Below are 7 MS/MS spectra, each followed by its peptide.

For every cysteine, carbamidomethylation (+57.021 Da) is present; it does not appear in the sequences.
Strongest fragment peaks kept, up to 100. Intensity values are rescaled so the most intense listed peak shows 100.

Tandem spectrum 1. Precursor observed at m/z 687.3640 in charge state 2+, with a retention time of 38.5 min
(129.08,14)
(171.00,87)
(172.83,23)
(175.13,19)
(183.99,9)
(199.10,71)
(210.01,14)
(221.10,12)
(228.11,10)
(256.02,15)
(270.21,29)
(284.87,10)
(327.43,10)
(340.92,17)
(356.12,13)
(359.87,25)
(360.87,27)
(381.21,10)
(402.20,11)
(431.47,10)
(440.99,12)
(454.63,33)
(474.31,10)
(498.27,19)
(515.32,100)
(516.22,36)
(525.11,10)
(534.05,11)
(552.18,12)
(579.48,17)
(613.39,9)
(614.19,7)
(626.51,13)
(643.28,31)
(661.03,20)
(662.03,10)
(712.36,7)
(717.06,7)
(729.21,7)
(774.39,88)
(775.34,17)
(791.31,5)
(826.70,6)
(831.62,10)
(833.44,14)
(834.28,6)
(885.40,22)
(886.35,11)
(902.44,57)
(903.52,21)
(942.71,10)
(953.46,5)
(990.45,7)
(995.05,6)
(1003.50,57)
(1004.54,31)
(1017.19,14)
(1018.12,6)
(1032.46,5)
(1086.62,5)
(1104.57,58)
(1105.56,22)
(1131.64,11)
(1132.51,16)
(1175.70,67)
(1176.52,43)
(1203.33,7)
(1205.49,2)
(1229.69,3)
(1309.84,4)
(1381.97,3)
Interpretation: VVATTQMQPTAAR
P(correct): 99%
Next best: none found
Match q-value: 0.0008
Measured neutral mass: 1372.713 Da
Fragment annotation: 175.13 (y1); 199.10 (b2); 228.11 (y2-H2O); 270.21 (b3); 498.27 (y5-NH3); 515.32 (y5); 516.22 (y5+i); 579.48 (y11-H2O^2); 643.28 (y6); 774.39 (y7); 775.34 (y7+i); 885.40 (y8-NH3); 886.35 (y8-NH3+i); 902.44 (y8); 903.52 (y8+i); 1003.50 (y9); 1004.54 (y9+i); 1086.62 (y10-H2O); 1104.57 (y10); 1105.56 (y10+i); 1175.70 (y11); 1176.52 (y11+i)

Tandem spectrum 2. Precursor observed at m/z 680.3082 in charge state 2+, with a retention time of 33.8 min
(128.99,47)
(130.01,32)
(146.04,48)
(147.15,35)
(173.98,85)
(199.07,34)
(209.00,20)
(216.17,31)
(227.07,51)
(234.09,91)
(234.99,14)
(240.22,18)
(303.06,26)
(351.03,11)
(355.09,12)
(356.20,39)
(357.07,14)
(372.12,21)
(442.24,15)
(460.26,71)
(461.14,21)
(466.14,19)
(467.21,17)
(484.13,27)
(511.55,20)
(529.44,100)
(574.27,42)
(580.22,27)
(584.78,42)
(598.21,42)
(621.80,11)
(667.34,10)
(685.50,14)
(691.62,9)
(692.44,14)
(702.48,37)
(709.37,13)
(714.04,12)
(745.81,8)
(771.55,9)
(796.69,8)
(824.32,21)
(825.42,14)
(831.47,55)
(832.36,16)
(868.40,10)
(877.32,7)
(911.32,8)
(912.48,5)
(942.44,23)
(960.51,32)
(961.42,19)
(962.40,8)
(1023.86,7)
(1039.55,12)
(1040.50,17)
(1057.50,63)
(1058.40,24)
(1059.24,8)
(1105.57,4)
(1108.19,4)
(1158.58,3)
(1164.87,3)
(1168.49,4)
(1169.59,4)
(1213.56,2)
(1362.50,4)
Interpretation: (ac)-MEPEEKNPESK
P(correct): 99%
Next best: none found
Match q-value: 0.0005
Measured neutral mass: 1358.602 Da
Fragment annotation: 146.04 (a1); 147.15 (y1); 173.98 (b1); 216.17 (y2-H2O); 234.09 (y2); 303.06 (b2); 372.12 (a3); 442.24 (y4-H2O); 460.26 (y4); 461.14 (y4+i); 529.44 (y9^2); 574.27 (y5); 702.48 (y6); 831.47 (y7); 832.36 (y7+i); 942.44 (y8-H2O); 960.51 (y8); 961.42 (y8+i); 1039.55 (y9-H2O); 1040.50 (y9-NH3); 1057.50 (y9); 1058.40 (y9+i); 1168.49 (y10-H2O); 1169.59 (y10-NH3); 1213.56 (b10)

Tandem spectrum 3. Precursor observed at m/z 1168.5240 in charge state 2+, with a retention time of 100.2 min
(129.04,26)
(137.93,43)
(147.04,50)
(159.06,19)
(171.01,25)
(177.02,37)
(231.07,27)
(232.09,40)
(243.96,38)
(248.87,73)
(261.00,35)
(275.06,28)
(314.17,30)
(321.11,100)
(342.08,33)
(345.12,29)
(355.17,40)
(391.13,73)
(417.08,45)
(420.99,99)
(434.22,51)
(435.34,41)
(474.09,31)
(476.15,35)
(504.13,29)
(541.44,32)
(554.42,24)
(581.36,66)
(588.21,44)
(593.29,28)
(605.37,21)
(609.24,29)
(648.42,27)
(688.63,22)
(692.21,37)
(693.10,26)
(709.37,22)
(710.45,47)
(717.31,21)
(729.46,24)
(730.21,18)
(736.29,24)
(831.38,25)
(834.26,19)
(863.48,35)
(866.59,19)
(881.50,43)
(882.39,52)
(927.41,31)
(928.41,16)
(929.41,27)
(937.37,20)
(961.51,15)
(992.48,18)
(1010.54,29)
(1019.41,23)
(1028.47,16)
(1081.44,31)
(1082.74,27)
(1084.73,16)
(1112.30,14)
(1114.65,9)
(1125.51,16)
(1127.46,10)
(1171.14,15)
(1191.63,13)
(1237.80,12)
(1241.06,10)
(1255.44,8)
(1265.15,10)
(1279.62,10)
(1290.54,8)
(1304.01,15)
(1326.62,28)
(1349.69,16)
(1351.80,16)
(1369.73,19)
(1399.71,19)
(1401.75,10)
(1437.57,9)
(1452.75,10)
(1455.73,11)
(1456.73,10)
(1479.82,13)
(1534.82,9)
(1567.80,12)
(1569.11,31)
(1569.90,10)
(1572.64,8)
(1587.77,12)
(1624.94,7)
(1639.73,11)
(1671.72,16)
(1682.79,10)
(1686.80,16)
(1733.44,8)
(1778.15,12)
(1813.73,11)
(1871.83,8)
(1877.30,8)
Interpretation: EFTGFDALENMAEGDQFLSSK
P(correct): 99%
Next best: none found
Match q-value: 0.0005
Measured neutral mass: 2335.033 Da
Fragment annotation: 129.04 (y1-H2O); 147.04 (y1); 321.11 (y3); 417.08 (b4-H2O); 434.22 (y4); 541.44 (y10^2); 554.42 (a5); 581.36 (y5); 709.37 (y6); 863.48 (b8-H2O or y8-H2O); 881.50 (y8 or b8); 992.48 (b9-H2O or y9-H2O); 1010.54 (y9 or b9); 1081.44 (y10); 1255.44 (b11); 1326.62 (y12 or b12); 1437.57 (b13-H2O or y13-H2O); 1455.73 (y13 or b13); 1639.73 (y15)

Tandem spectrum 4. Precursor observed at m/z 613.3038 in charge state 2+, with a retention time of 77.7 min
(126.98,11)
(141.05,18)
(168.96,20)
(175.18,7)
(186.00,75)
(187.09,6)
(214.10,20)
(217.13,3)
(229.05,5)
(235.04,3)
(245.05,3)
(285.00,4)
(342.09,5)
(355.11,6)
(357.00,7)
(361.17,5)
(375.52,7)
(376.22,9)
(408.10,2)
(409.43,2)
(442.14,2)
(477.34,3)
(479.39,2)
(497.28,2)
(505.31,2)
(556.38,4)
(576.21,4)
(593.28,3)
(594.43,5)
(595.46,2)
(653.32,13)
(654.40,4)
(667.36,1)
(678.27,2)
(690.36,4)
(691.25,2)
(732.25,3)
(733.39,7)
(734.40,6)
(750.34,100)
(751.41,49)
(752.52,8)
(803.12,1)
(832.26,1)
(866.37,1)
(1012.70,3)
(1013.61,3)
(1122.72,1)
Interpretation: NVFDPPFYAR
P(correct): 99%
Next best: none found
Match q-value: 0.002
Measured neutral mass: 1224.593 Da
Fragment annotation: 175.18 (y1); 186.00 (a2); 214.10 (b2); 229.05 (y2-NH3); 361.17 (b3); 653.32 (y5); 654.40 (y5+i); 733.39 (y6-NH3); 750.34 (y6); 751.41 (y6+i)

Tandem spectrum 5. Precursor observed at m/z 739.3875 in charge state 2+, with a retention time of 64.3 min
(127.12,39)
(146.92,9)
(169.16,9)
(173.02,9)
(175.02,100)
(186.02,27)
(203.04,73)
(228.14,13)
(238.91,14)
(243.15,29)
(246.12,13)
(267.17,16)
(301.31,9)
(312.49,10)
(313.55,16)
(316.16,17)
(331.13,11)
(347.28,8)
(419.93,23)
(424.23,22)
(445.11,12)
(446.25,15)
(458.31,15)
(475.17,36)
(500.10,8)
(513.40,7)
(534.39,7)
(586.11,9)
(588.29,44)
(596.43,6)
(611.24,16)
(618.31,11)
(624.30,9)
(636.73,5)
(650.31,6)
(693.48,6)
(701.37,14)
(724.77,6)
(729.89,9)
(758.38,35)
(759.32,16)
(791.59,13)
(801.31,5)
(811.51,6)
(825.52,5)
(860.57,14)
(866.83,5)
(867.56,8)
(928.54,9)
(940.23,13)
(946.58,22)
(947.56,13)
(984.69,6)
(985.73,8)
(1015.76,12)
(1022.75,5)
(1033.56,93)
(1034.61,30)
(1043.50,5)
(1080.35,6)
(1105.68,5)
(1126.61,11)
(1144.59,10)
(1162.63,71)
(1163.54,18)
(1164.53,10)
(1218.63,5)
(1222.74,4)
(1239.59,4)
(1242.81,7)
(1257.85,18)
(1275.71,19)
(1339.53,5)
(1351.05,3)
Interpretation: AMLESSTGLIQTAR
P(correct): 99%
Next best: none found
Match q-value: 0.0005
Measured neutral mass: 1476.760 Da
Fragment annotation: 175.02 (a2 or y1); 186.02 (b2-NH3); 203.04 (b2); 228.14 (y2-H2O); 246.12 (y2); 316.16 (b3); 347.28 (y3); 445.11 (b4); 475.17 (y4); 588.29 (y5); 701.37 (y6); 758.38 (y7); 928.54 (y9-H2O); 946.58 (y9); 947.56 (y9+i); 1033.56 (y10); 1034.61 (y10+i); 1144.59 (y11-H2O); 1162.63 (y11); 1163.54 (y11+i); 1275.71 (y12)

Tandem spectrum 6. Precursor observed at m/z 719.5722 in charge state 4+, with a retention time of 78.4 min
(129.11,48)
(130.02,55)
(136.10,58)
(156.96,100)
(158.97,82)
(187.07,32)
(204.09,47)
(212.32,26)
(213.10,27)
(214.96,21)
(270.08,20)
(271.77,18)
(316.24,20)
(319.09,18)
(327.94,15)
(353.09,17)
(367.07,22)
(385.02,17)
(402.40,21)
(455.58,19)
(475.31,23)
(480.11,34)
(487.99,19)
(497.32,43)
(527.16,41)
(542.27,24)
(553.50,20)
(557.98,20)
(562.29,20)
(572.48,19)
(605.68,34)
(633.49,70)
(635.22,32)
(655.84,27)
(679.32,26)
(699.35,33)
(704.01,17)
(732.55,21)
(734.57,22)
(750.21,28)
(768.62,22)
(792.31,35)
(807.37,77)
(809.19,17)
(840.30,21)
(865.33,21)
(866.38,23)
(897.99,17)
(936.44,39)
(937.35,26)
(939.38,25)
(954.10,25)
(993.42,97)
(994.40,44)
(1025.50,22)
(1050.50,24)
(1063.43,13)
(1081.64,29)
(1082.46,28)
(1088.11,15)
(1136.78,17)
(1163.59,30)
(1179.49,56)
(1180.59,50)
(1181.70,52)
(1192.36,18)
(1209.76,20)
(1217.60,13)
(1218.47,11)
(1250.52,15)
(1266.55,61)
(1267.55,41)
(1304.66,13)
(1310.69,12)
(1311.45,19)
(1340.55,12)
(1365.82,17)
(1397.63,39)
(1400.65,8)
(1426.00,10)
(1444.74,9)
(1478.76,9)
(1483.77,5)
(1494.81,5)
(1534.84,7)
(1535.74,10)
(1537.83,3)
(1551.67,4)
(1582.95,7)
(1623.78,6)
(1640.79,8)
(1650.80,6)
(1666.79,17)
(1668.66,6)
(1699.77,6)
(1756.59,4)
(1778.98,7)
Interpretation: SPYNNRWYQMGIVSWGEGCDRDGK
P(correct): 99%
Next best: none found
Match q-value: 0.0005
Measured neutral mass: 2874.260 Da
Fragment annotation: 129.11 (y1-H2O); 136.10 (imm. Y); 158.97 (imm. W); 204.09 (y2); 319.09 (y3); 475.31 (y4); 497.32 (y9^2); 605.68 (b9^2); 699.35 (b11^2); 750.21 (y6); 768.62 (y14^2); 807.37 (y7); 897.99 (y16^2 or y22^3); 936.44 (y8); 937.35 (y8+i); 993.42 (y9); 994.40 (y9+i); 1081.64 (b8); 1179.49 (y10); 1180.59 (y10+i); 1266.55 (y11); 1267.55 (y11+i); 1340.55 (b10); 1397.63 (b11); 1478.76 (y13); 1535.74 (y14); 1666.79 (y15)

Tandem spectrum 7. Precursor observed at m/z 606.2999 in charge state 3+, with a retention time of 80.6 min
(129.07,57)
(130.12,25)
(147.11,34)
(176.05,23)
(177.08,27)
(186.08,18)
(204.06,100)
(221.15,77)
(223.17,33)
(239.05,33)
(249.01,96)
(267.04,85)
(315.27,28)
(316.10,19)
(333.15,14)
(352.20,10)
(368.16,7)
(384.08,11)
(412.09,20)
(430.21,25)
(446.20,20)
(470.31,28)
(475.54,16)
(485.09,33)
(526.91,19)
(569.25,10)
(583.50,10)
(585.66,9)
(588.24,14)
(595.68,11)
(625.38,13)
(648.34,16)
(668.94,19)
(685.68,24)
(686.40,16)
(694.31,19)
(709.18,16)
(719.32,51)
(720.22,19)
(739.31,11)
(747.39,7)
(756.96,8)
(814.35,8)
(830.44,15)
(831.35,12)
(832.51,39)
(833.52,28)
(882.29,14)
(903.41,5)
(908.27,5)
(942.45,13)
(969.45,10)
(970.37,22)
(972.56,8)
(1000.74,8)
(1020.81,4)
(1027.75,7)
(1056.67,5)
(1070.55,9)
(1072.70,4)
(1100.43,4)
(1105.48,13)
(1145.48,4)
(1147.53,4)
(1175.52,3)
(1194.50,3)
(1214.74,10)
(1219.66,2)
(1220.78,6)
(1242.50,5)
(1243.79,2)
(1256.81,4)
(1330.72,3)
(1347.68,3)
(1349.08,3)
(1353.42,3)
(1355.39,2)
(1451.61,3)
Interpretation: EHYGFLTHLASDLEGK
P(correct): 99%
Next best: none found
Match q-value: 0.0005
Measured neutral mass: 1815.878 Da
Fragment annotation: 129.07 (y1-H2O); 147.11 (y1); 186.08 (y2-H2O); 204.06 (y2); 239.05 (a2); 249.01 (b2-H2O); 267.04 (b2); 333.15 (y3); 412.09 (b3-H2O); 430.21 (b3); 446.20 (y4); 485.09 (y9^2); 526.91 (y10-H2O^2); 583.50 (y11-H2O^2); 585.66 (b10^2); 648.34 (y6); 686.40 (b12^2); 694.31 (y13^2); 719.32 (y7); 720.22 (y7+i); 747.39 (b6); 814.35 (y8-H2O); 830.44 (b7-H2O); 832.51 (y8); 969.45 (y9); 1070.55 (y10); 1330.72 (y12)

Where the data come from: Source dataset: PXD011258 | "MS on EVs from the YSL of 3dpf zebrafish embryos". Sample: Danio rerio. Digested with trypsin. The peptide ions were fragmented by HCD; the mass spectrometer was LTQ Orbitrap. Expect fragment mass errors of up to 0.5 m/z.